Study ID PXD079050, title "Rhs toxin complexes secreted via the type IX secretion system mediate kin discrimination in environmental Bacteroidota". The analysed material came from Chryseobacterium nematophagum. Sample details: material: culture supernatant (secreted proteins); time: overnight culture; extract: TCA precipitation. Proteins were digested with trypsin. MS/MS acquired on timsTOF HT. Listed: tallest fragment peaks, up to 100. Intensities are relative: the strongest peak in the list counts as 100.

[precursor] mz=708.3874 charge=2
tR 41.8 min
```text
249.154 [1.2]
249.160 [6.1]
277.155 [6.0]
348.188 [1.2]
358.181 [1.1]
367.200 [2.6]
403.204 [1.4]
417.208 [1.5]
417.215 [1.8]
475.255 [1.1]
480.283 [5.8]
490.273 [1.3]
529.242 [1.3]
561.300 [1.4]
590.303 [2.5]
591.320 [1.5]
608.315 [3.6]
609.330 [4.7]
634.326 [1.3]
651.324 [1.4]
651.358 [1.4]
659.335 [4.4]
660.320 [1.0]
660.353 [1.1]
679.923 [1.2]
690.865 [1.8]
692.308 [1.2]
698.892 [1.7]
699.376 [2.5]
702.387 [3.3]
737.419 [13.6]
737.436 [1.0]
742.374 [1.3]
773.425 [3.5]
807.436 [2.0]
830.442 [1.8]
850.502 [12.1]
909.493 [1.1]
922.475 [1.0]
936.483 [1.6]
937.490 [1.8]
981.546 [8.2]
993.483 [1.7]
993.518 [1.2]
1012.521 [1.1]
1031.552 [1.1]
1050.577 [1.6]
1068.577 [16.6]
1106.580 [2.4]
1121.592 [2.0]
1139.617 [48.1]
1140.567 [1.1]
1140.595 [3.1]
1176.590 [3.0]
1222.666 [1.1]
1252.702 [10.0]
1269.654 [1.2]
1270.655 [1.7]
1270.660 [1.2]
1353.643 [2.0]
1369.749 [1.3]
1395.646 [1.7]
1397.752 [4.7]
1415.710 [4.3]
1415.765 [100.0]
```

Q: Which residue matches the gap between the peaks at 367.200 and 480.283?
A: The distance between the peaks is 113.083, which fits the residue mass of leucine or isoleucine (L/I), 113.084.

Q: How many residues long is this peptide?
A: 12 amino acid residues.

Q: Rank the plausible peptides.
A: YIASMLKELGYK
Confidence: firm, 99%
Close rivals: n/a

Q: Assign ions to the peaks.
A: 367.200 (y(3)), 480.283 (y(4)), 609.330 (y(5)), 737.419 (y(6)), 850.502 (y(7)), 981.546 (y(8)), 1068.577 (y(9)), 1139.617 (y(10)), 1252.702 (y(11)), 277.155 (b(2)), 348.188 (b(3)), 807.436 (b(7)), 936.483 (b(8)), 1106.580 (b(10)), 1269.654 (b(11)), 591.320 (y(5)-H2O), 1050.577 (y(9)-H2O), 1121.592 (y(10)-H2O), 561.300 (y(10)-H2O++), 417.215 (b(4)-H2O), 1031.552 (b(9)-H2O), 249.160 (a(2)), 699.376 (parent-H2O++), 1415.765 (parent), 403.204 (int. IASM), 937.490 (b(8) iso1), 1270.655 (b(11) iso1), 1270.660 (b(11) iso1)

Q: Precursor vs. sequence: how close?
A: Error +5.1 ppm vs. calculated m/z 708.3838.

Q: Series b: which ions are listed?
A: b2, b3, b7, b8, b10 and b11.